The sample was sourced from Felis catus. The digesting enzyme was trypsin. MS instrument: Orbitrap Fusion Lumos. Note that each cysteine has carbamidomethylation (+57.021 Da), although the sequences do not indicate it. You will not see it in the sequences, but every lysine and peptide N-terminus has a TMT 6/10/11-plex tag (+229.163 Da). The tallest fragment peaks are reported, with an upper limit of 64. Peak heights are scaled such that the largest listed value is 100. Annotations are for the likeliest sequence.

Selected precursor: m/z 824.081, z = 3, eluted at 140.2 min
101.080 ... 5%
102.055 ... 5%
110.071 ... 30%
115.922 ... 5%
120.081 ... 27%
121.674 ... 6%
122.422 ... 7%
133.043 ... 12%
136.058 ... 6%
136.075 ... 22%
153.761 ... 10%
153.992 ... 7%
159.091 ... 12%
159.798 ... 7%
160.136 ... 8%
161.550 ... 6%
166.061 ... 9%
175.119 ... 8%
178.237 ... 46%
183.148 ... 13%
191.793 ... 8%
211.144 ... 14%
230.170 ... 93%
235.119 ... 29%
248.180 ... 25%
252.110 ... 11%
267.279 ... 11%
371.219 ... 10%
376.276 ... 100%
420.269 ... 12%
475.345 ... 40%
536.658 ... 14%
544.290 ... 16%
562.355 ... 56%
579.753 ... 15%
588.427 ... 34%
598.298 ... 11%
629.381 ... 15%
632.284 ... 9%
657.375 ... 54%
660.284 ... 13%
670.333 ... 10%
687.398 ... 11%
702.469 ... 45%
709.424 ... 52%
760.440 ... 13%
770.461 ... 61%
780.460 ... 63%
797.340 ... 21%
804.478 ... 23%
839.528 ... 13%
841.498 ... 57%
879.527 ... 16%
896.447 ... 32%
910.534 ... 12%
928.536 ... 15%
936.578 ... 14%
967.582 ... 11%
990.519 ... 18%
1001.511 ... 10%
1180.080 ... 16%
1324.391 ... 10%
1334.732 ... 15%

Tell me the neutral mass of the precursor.
Take the m/z, subtract 1.00728, multiply what remains by 3, and you get 2469.221 Da.

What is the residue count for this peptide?
It contains 18 residues.

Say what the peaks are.
376.28 (y1 +K) | 562.36 (y2 +W) | 709.42 (y3 +F) | 780.46 (y4 +A) | 879.53 (y5 +V) | 544.29 (b3 +EQG) | 657.38 (b4 +L) | 770.46 (b5 +L) | 841.50 (b6 +A) | 928.54 (b7 +S) | 629.38 (a4) | 102.06 (E immonium) | 120.08 (F immonium) | 133.04 (C(cam) immonium) | 159.09 (W immonium) | 230.17 (tag ion)

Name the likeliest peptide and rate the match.
EQGLLASCSDDGEVAFWK
Confidence: secure

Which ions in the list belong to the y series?
y1, y2, y3, y4 and y5.